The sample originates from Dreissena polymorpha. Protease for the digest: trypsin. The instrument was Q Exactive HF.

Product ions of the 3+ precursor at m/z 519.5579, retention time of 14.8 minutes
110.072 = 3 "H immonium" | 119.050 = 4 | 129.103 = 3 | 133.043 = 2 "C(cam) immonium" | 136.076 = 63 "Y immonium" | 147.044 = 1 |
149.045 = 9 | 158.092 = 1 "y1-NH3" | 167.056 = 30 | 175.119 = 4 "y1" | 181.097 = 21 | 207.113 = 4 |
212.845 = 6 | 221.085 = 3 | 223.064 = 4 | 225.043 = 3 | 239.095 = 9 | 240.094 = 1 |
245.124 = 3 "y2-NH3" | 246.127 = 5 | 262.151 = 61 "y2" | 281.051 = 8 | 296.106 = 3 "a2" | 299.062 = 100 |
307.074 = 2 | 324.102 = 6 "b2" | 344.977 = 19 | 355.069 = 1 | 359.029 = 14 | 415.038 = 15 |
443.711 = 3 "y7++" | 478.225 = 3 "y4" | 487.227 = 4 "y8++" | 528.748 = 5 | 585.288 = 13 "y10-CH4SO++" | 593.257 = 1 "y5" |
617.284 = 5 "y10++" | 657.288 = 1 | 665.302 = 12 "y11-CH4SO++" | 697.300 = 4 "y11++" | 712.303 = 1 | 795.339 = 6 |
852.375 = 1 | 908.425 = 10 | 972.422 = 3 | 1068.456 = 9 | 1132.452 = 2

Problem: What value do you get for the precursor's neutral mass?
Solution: Subtract 1.00728 from the m/z and multiply the result by 3: 1555.652 Da.

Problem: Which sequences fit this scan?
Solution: YC(cam)LM(ox)SHRDTDSR
Reliability: 99%

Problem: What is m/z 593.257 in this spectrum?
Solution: The peak at m/z 593.257 is y5: the last 5 residues (DTDSR), charge 1+.

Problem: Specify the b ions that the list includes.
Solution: b2.